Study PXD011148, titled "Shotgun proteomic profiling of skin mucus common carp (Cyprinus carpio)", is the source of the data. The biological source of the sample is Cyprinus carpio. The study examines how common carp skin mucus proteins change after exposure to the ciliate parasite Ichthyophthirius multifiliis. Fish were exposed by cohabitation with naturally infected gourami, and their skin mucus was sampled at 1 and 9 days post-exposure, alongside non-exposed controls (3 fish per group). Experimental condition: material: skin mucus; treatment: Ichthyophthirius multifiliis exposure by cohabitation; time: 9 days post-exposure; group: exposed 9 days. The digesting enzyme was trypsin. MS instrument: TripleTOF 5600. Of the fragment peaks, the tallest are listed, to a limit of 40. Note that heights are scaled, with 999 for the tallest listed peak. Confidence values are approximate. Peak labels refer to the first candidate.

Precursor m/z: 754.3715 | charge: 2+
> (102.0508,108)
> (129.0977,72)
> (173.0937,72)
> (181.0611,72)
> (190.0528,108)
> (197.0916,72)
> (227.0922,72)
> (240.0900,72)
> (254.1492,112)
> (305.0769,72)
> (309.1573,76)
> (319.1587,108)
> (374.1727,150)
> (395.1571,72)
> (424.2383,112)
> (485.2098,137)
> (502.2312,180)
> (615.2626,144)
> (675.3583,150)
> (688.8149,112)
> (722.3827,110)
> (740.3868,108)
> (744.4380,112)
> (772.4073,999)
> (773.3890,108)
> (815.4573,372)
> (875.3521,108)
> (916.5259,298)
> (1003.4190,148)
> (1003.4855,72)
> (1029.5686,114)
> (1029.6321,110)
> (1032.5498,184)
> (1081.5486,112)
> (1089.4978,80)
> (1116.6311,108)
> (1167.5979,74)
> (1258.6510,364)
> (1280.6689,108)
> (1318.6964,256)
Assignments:
190.05 b1
305.08 b2
744.44 y6
815.46 y7
916.53 y8
1116.63 y10
1318.70 y12
First choice: (+42.01)-M(+15.99)DSSLTAAQIREK
ID confidence: 0.99
Error: -4.2 ppm
Intensity explained: 22%
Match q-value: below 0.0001
Measured neutral mass: 1506.728 Da
Order not fixed by the main ion series: S4-L5, A8-K13